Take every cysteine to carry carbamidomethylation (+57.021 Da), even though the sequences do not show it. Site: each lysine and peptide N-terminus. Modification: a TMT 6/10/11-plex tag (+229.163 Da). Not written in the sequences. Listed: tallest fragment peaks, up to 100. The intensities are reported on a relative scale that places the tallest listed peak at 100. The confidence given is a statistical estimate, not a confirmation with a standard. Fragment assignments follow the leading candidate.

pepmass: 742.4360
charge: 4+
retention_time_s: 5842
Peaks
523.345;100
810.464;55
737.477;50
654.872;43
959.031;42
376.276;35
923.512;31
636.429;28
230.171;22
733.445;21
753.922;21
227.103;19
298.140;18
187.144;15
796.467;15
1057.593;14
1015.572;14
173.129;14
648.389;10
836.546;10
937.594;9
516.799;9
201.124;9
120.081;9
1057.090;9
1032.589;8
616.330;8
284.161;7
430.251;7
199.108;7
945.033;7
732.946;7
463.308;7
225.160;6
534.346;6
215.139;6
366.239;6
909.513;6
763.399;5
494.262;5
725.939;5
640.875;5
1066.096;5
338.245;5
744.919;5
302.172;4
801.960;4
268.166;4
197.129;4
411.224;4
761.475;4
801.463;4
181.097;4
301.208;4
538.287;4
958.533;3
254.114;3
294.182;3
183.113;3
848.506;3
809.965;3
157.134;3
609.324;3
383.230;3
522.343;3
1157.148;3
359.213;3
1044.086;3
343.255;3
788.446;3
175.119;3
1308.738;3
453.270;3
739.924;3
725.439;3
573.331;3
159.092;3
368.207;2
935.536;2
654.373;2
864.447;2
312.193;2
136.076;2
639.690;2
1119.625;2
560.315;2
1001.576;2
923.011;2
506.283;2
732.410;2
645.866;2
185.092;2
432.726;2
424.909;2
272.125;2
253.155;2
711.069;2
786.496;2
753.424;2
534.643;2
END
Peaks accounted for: y1 (376.276); y2 (523.345); y3 (636.429); y4 (737.477); y5 (836.546); y6 (937.594); b1 (301.208); b2 (430.251); b3 (616.330); b4 (763.399); b5 (864.447); b7 (1308.738); b7++ (654.872); b9++ (753.922); b10++ (810.464); b12++ (923.512); b13++ (959.031); b14++ (1015.572); b15++ (1066.096); b7-H2O++ (645.866); b9-H2O++ (744.919); b10-H2O++ (801.463); b15-H2O++ (1057.090); b15-NH3++ (1057.593); b17-H2O++ (1157.148); internal-TV-CO (173.129); internal-PT-H2O (181.097); internal-TV-H2O (183.113); internal-TL-CO (187.144); internal-TL-H2O (197.129); internal-PT (199.108); internal-TV (201.124); internal-TL (215.139); internal-PE (227.103); internal-TVT-H2O (284.161); internal-PTL-H2O (294.182); internal-PEA (298.140); internal-TVT (302.172); internal-PTL (312.193); internal-LPEA (411.224); internal-PTLPE (538.287); internal-PTLPEA (609.324); Imm-F (120.081); Imm-W (159.092); tag ion (230.171); b10-H2O++ 13C (801.960)
Candidates:
- AEWFTSKPTLPEAITVTIFK - almost certain, 99%
Modified residues: only the fixed ones; Chemical formula: C133[13C]12H227N26[15N]3O36; Precursor mass error: +0.4 ppm; Share of listed intensity explained: 75%; Bond coverage: 16 of 19; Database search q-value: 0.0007

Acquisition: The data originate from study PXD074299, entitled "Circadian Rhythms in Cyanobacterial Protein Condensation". The sample is from Synechococcus elongatus PCC 7942 = FACHB-805. Pellet and supernatant proteins chloroform-methanol extracted, trypsin digested, TMT labelled and fractionated; nano C18 Reprosil column, 180 min ACN gradient, Orbitrap Fusion Lumos DDA top20 HCD. Sample details: strain: PCC 7942; time: dusk; extract: insoluble pellet fraction. enzyme=trypsin. Acquisition: HCD on Orbitrap Fusion Lumos.